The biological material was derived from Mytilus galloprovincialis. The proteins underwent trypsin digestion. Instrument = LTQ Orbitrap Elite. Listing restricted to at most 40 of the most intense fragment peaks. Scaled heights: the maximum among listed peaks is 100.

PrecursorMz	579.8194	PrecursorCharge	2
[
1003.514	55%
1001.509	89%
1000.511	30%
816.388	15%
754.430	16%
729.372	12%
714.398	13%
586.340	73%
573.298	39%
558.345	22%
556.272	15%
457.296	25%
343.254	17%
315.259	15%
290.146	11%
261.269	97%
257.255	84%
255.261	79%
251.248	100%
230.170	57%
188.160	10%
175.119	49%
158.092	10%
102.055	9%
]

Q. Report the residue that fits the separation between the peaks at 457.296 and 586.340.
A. Observed 129.044, residue mass 129.043, matched to glutamate (E).

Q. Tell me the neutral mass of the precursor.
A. The value is 1157.624 Da, the product of (m/z − 1.00728) and 2.

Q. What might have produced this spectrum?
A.
- [+229.1629]-LNEPATER - 98%

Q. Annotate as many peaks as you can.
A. 175.119 is y1 | 573.298 is y5 | 816.388 is y7 | 343.254 is b1 | 457.296 is b2 | 586.340 is b3 | 754.430 is b5 | 158.092 is y1-NH3 | 556.272 is y5-NH3 | 315.259 is a1 | 558.345 is a3 | 102.055 is immonium E | 230.170 is whole tag

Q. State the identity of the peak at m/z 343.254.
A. The peak at m/z 343.254 belongs to b1, i.e. the first residue (L), charge 1+.

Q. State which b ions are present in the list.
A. b1, b2, b3 and b5.

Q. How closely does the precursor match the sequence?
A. Expected m/z 579.8194; deviation -0.1 ppm.

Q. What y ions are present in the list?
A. y1, y5 and y7.